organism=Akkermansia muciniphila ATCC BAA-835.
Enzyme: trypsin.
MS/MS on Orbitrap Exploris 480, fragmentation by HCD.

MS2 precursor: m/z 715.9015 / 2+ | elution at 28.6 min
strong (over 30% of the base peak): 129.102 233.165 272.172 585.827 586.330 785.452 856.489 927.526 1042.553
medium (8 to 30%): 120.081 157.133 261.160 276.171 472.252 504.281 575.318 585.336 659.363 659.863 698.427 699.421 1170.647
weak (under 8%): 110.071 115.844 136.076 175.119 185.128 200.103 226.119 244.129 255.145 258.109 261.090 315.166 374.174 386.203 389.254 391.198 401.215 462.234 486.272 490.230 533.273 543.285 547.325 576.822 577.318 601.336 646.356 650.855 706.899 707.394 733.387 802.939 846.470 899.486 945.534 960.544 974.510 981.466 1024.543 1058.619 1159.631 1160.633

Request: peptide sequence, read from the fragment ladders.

The neutral mass of the precursor (m/z 715.9015, 2+) is 1429.788 Da.

In the y series, reading runs from the C-terminus and begins at water plus a proton (19.018):
y1 175.119: +156.101 = R
y2 272.172: +97.053 = P
y3 401.215: +129.043 = E
y4 472.252: +71.037 = A
y5 585.336: +113.084 = L/I
y6 698.427: +113.091 = L/I
y7 785.452: +87.025 = S
y8 856.489: +71.037 = A
y9 927.526: +71.037 = A
y10 1042.553: +115.027 = D
y11 1170.647: +128.094 = K
MH+ exceeds the last y ion by 260.15, corresponding to a gap that fits F + L/I (order open)

b ions: N-terminus first, starting mass one proton (1.007):
b2 261.160: +260.153 = a gap that fits F + L/I (order open)
b3 389.254: +128.094 = K
b4 504.281: +115.027 = D
b5 575.318: +71.037 = A
b6 646.356: +71.038 = A
b7 733.387: +87.031 = S
b8 846.470: +113.083 = L/I
b ion 1159.631: +313.161 = a gap, not read here
Taking water and the last b ion from MH+ leaves 253.15 = a gap that fits P + R (order open)

Sequence with mass gaps: <260.153>KDAASLLAEPR. L = Leu or Ile.

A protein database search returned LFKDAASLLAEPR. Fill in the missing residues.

260.153: LF, 260.152 by calculation
The whole peptide comes to 1429.793 Da, against 1429.788 measured.

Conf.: confident, 99%
Matched peaks: 120.081 immonium F, 157.133 int(LA-CO), 175.119 y1, 185.128 int(LA), 233.165 a2, 244.129 int(KD), 255.145 y2-NH3, 258.109 int(DAA), 261.160 b2, 272.172 y2, 276.171 int(FK), 315.166 b6-NH3²⁺, 386.203 int(KDAA), 389.254 b3, 391.198 int(FKD), 401.215 y3, 462.234 int(FKDA), 472.252 y4, 486.272 b4-H2O, 504.281 b4, 547.325 a5, 575.318 b5, 576.822 y11-H2O²⁺, 577.318 y11-NH3²⁺, 585.336 y5, 585.827 y11²⁺, 586.330 y11²⁺ isotope, 646.356 b6, 659.363 y12²⁺, 659.863 y12²⁺ isotope, 698.427 y6, 706.899 p-H2O²⁺, 707.394 p-NH3²⁺, 733.387 b7, 785.452 y7, 846.470 b8, 856.489 y8, 927.526 y9, 1024.543 y10-H2O, 1042.553 y10, 1159.631 b11, 1160.633 b11 isotope, 1170.647 y11